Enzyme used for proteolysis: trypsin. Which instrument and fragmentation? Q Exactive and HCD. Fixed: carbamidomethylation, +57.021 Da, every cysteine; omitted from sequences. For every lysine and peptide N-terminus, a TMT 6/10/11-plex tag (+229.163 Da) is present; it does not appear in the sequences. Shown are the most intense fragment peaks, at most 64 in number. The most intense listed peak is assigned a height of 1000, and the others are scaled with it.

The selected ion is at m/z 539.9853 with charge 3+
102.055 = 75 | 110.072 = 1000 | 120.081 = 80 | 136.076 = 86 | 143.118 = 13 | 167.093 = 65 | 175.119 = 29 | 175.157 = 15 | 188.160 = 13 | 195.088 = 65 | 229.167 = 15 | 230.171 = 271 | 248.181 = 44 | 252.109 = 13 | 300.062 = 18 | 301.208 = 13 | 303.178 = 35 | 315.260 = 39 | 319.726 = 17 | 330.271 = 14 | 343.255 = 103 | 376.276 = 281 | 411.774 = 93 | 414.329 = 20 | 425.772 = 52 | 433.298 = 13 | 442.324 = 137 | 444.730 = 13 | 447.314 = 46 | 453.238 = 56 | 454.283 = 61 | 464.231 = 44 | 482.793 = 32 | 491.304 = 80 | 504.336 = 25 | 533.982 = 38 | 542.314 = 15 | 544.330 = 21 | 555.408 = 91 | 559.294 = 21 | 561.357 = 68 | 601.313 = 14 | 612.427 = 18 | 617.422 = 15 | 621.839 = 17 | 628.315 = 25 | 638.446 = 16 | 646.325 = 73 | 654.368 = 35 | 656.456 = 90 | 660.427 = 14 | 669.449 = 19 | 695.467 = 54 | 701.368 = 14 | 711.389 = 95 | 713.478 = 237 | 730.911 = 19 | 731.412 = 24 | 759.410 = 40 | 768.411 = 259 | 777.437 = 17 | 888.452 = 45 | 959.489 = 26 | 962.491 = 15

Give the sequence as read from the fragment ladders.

The precursor's neutral mass is 1616.934 Da, given m/z 539.9853 and charge 3+.

y series from the C-terminal end, starting value H2O + H+ (19.018):
y1 376.276: +357.258 = K(+229.16)
y2 491.304: +115.028 = D
y3 654.368: +163.064 = Y
y4 711.389: +57.021 = G
y5 768.411: +57.022 = G
y7 962.491: +194.080 = possibly G + H (order not shown)
Final y -> MH+: 655.45 = unidentified residues

b series, read from the N-terminus, beginning at a proton (1.007):
b1 343.255: +342.248 = L/I with the terminal +229.16
b2 442.324: +99.069 = V
b3 555.408: +113.084 = L/I
b4 656.456: +101.048 = T
b5 713.478: +57.022 = G

Across the two ladders, b 713.478 to the complement of y 768.411: 137.06 = H

The matched peptide is LVLTGHGGYDK, calculated mass 1616.929 Da. Note that the steps do not separate L from I.

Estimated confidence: 99%
Assigned peaks:
110.07	imm(H)
136.08	imm(Y)
167.09	int GH-CO
195.09	int GH
230.17	cleaved tag
252.11	int GHG
315.26	a1
343.26	b1
376.28	y1
414.33	a2
425.77	b6^2+
442.32	b2
444.73	y6-NH3^2+
453.24	y6^2+
454.28	b7^2+
482.79	b8^2+
491.30	y2
533.98	precursor-H2O^3+
555.41	b3
621.84	b10^2+
638.45	b4-H2O
654.37	y3
656.46	b4
695.47	b5-H2O
711.39	y4
713.48	b5
768.41	y5
962.49	y7